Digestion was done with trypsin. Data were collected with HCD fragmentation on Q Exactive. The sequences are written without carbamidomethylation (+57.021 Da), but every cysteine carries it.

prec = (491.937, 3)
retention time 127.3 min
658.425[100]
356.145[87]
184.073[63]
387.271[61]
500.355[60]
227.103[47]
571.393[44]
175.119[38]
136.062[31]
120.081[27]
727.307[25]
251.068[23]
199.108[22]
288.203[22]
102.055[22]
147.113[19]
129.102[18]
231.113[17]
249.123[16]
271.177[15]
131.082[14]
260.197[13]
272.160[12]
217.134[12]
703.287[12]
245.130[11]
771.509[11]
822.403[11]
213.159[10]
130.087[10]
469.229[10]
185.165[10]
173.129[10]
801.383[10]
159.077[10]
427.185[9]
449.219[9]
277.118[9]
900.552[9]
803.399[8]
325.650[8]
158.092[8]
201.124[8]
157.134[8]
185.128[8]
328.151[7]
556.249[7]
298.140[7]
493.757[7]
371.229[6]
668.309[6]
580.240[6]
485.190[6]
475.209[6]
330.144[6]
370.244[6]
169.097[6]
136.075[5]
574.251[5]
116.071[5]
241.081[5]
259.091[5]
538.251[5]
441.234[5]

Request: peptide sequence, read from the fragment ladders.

The precursor's neutral mass is 1472.789 Da, given m/z 491.937 and charge 3+.

Here is the y series, read from the C-terminus and starting from water plus a proton (19.018):
y1 175.119: +156.101 = R
y2 288.203: +113.084 = L/I
y3 387.271: +99.068 = V
y4 500.355: +113.084 = L/I
y5 571.393: +71.038 = A
y6 658.425: +87.032 = S
y7 771.509: +113.084 = L/I
y8 900.552: +129.043 = E
Last y -> MH+ (whole peptide): 573.24 = unidentified residues

Reading from the N-terminal end, the b series starts at a proton (1.007):
b2 277.118: +276.111 = a gap consistent with E + F
b? 574.251: +297.133 = unidentified residues
b? 703.287: +129.036 = E

The steps fix (276.111 Da)(297.133 Da)ELSALVLR, where a mass stands for residues that they leave open. I and L are not distinguished.

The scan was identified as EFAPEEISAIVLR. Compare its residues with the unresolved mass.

The gap of 276.111 is EF, calculated 276.111.
The gap of 297.133 is APE, calculated 297.132.
Its calculated mass is 1472.787 Da, and the precursor gives 1472.789.

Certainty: firm
Annotation: y1 175.119; y2 288.203; y3 387.271; y4 500.355; y5 571.393; y6 658.425; y7 771.509; y8 900.552; b2 277.118; b5 574.251; b6 703.287; y1-NH3 158.092; y2-NH3 271.177; y3-NH3 370.244; b3-H2O 330.144; a1 102.055; a2 249.123; int. SA-CO 131.082; int. AI-CO 157.134; int. SA 159.077; int. AP 169.097; int. IS-CO 173.129; int. AI 185.128; int. IV-CO 185.165; int. PE-CO 199.108; int. IS 201.124; int. IV 213.159; int. PE 227.103; int. EE-H2O 241.081; int. EE 259.091; int. ISA 272.160; int. APE 298.140; int. PEE 356.145; int. SAIV 371.229; int. APEE 427.185; int. PEEI 469.229; imm. F 120.081